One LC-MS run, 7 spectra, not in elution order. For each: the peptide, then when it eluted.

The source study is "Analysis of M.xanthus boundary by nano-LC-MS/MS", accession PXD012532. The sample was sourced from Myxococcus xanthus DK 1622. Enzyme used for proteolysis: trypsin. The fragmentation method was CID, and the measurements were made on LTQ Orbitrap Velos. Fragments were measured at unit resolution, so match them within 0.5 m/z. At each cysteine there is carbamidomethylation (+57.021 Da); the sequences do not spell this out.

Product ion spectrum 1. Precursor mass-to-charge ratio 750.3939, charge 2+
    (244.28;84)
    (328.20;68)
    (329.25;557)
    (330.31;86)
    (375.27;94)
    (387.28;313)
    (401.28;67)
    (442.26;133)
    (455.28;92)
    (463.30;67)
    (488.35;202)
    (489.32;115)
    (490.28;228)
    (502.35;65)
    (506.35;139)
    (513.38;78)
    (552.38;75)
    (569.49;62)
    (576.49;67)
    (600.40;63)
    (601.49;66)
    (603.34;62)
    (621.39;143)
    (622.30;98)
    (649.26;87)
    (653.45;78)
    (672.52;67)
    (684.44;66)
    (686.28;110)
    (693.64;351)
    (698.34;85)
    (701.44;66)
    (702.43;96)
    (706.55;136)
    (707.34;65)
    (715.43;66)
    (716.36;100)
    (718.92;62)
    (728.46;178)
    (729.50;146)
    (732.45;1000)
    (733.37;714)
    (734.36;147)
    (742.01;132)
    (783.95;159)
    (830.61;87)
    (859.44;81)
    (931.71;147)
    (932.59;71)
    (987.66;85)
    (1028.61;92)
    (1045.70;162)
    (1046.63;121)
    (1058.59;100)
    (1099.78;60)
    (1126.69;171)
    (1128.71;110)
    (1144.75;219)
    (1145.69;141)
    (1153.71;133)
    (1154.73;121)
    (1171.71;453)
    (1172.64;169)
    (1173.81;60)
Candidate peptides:
1) AGAGVVNTETSALPGR, probability 0.99
Ion assignments: y3 = 329.25 | y4 = 442.26 | y5 = 513.38 | y6 = 600.40 | y7 = 701.44 | y8 = 830.61 | y9 = 931.71 | y10 = 1045.70 | y11 = 1144.75 | b6 = 455.28 | b7 = 569.49 | b11 = 987.66 | b12 = 1058.59 | b13 = 1171.71 | y7-NH3 = 684.44 | y10-NH3 = 1028.61 | y11-H2O = 1126.69 | b7-NH3 = 552.38 | b8-NH3 = 653.45 | b13-H2O = 1153.71 | a5 = 328.20 | y9 iso1 = 932.59 | y10 iso1 = 1046.63 | y11 iso1 = 1145.69 | b13 iso1 = 1172.64
Eluted at 52.7 min

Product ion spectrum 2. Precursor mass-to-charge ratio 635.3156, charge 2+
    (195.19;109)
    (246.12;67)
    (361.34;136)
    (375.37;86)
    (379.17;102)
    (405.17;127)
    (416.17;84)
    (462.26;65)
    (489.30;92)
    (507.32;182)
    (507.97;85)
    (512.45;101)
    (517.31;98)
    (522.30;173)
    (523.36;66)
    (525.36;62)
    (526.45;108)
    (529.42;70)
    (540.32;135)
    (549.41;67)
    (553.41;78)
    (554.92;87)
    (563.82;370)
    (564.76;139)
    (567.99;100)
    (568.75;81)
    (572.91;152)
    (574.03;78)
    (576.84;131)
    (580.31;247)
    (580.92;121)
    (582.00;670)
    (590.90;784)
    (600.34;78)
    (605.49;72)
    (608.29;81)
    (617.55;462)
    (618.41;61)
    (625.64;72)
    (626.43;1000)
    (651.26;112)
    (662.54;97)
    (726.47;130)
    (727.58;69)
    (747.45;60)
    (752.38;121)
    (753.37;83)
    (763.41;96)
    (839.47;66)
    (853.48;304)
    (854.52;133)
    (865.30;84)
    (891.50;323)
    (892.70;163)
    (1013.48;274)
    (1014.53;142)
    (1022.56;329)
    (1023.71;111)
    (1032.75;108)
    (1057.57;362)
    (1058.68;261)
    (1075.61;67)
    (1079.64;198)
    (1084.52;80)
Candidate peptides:
1) GHPIGSLTQMGTA, probability 0.99
Ion assignments: y4 = 379.17 | y5 = 507.32 | y6 = 608.29 | y9 = 865.30 | y11 = 1075.61 | b2 = 195.19 | b4 = 405.17 | b5 = 462.26 | b6 = 549.41 | b7 = 662.54 | b8 = 763.41 | b9 = 891.50 | b10 = 1022.56 | b11 = 1079.64 | b12++ = 590.90 | y5-H2O = 489.30 | prec-H2O++ = 626.43 | b10 iso1 = 1023.71
Eluted at 56.9 min

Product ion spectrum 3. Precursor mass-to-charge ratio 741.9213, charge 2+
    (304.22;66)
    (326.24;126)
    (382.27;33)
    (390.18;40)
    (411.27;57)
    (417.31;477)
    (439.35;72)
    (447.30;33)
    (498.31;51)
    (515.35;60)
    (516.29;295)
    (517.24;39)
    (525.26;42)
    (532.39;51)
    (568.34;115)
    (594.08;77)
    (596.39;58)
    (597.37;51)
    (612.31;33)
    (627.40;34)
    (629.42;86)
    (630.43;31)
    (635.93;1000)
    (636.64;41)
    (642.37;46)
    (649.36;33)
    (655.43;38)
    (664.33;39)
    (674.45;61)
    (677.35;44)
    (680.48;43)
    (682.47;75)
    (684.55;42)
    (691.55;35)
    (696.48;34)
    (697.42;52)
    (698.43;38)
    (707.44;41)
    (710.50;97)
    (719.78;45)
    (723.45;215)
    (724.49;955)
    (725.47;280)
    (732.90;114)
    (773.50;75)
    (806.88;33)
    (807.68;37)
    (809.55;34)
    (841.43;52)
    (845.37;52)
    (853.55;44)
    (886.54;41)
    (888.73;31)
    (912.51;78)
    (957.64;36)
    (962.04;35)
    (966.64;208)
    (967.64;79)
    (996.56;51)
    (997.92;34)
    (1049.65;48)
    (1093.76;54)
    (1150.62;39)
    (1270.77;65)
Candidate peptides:
1) LVPGMVLVQVGDQK, probability 0.99
Ion assignments: y3 = 390.18 | y4 = 447.30 | y6 = 674.45 | y7 = 773.50 | y8 = 886.54 | y12 = 1270.77 | y12++ = 635.93 | b5 = 498.31 | b6 = 597.37 | b7 = 710.50 | b8 = 809.55 | b11 = 1093.76 | a7 = 682.47 | prec-H2O++ = 732.90
Eluted at 77.3 min

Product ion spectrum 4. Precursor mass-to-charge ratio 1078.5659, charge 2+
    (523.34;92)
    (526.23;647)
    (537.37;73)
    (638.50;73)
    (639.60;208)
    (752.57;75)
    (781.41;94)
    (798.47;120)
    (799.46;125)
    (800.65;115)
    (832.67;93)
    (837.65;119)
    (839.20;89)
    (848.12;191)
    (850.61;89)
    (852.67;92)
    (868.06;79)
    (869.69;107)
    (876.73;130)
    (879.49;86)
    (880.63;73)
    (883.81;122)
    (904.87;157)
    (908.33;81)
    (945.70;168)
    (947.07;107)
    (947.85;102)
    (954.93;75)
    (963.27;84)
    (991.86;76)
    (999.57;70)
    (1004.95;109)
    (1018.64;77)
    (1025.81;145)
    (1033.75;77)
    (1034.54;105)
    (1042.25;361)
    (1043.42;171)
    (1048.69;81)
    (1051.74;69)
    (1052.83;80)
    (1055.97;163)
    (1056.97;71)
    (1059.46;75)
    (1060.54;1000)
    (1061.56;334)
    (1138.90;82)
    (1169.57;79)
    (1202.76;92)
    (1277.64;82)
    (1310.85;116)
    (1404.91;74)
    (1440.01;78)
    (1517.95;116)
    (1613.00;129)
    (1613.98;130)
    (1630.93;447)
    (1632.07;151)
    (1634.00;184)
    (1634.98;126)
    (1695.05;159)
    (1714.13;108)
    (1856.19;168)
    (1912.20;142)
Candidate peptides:
1) SFINPGTEGDIAAMLLPGAPGK, probability 0.99
Ion assignments: y6 = 526.23 | y7 = 639.60 | y8 = 752.57 | y9 = 883.81 | y10 = 954.93 | y11 = 1025.81 | y12 = 1138.90 | y14 = 1310.85 | y15 = 1440.01 | y18 = 1695.05 | y18++ = 848.12 | b10 = 1018.64 | b12 = 1202.76 | b14 = 1404.91 | b15 = 1517.95 | b16 = 1630.93 | b19 = 1856.19 | b16-H2O = 1613.00 | b16 iso1 = 1632.07
Eluted at 95.8 min

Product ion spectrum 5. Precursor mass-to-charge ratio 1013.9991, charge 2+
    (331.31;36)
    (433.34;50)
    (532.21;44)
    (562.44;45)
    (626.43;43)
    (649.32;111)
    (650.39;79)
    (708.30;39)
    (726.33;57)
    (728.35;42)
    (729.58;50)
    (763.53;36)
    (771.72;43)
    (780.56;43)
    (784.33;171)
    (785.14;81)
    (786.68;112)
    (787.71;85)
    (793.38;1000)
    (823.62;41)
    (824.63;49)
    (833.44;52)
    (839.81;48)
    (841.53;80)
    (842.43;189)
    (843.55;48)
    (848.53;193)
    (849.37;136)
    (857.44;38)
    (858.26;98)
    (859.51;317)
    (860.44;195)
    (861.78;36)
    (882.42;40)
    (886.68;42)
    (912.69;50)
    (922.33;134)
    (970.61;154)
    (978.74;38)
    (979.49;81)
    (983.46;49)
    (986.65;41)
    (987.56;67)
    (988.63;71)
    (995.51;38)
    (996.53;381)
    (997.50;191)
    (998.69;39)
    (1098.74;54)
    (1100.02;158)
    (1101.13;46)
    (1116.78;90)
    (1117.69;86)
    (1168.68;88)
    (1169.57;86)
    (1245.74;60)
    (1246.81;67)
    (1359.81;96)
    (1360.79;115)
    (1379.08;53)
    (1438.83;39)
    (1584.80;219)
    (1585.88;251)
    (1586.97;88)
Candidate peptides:
1) AIEEPGANEEQPLSEASKK, probability 0.99
Ion assignments: y4 = 433.34 | y5 = 562.44 | y6 = 649.32 | y8 = 859.51 | y9 = 987.56 | y10 = 1116.78 | y11 = 1245.74 | y12 = 1359.81 | y15 = 1584.80 | y15++ = 793.38 | y16++ = 857.44 | y17++ = 922.33 | y18++ = 978.74 | b11 = 1168.68 | y8-H2O = 841.53 | y8-NH3 = 842.43 | y9-NH3 = 970.61 | y10-H2O = 1098.74 | y16-H2O++ = 848.53 | b13-H2O = 1360.79 | y8-NH3 iso1 = 843.55 | y8 iso1 = 860.44 | y15 iso1 = 1585.88
Eluted at 48.6 min

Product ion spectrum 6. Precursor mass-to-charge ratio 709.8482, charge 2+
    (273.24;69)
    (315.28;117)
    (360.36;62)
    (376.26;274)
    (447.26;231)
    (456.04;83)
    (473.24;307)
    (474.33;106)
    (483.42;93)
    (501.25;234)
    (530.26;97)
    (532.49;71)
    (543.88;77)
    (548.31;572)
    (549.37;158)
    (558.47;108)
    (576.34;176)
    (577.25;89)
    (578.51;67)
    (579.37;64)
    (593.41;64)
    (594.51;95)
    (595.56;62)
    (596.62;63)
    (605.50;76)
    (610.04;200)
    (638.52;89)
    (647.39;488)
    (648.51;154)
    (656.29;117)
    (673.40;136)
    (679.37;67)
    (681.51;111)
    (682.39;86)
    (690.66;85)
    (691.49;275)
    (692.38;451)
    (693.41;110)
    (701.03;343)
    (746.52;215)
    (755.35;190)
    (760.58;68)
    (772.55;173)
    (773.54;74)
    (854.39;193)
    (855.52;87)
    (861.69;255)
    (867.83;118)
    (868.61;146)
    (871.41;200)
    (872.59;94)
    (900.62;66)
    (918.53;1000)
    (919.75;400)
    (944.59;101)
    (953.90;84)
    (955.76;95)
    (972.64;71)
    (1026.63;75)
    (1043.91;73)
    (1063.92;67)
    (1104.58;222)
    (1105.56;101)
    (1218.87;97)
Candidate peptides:
1) AENWGDVVTATQK, probability 0.99
Ion assignments: y3 = 376.26 | y4 = 447.26 | y5 = 548.31 | y6 = 647.39 | y7 = 746.52 | y9 = 918.53 | y10 = 1104.58 | y11++ = 610.04 | b4 = 501.25 | b6 = 673.40 | b8 = 871.41 | b9 = 972.64 | y9-H2O = 900.62 | y10-H2O++ = 543.88 | b6-NH3 = 656.29 | b7-NH3 = 755.35 | b8-NH3 = 854.39 | b10-NH3 = 1026.63 | a4 = 473.24 | a5 = 530.26 | b3 or y6-H2O++ = 315.28 | prec-H2O++ = 701.03 | y5 iso1 = 549.37 | y6 iso1 = 648.51 | b8-NH3 iso1 = 855.52 | b8 iso1 = 872.59 | y10 iso1 = 1105.56
Eluted at 64.3 min

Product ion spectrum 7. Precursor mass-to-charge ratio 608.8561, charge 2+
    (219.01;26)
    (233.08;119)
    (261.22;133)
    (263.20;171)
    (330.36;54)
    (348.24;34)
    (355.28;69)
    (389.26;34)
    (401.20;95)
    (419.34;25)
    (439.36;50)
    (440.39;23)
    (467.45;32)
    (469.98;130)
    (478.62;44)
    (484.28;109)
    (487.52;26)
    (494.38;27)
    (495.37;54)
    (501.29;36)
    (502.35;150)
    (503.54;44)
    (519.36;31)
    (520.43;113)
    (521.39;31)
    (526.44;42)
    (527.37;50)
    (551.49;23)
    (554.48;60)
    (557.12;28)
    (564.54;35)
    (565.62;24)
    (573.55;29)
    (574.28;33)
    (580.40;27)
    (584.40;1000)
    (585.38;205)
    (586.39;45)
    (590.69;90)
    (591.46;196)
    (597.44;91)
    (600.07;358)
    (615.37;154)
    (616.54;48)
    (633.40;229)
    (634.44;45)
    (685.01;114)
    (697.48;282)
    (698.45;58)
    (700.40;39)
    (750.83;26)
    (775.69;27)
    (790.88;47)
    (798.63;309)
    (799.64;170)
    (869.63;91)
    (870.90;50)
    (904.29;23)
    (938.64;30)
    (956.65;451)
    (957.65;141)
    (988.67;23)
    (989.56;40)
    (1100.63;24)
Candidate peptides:
1) FLSATLPLQAR, probability 0.99
Ion assignments: y5 = 584.40 | y6 = 697.48 | y7 = 798.63 | y8 = 869.63 | y9 = 956.65 | b2 = 261.22 | b3 = 348.24 | b4 = 419.34 | b5 = 520.43 | b6 = 633.40 | y9-H2O = 938.64 | y9-H2O++ = 469.98 | b3-H2O = 330.36 | b4-H2O = 401.20 | b5-H2O = 502.35 | b6-H2O = 615.37 | prec-H2O++ = 600.07 | b5-H2O iso1 = 503.54 | b5 iso1 = 521.39 | y5 iso1 = 585.38 | b6-H2O iso1 = 616.54 | b6 iso1 = 634.44 | y6 iso1 = 698.45 | y7 iso1 = 799.64 | y9 iso1 = 957.65
Eluted at 72.2 min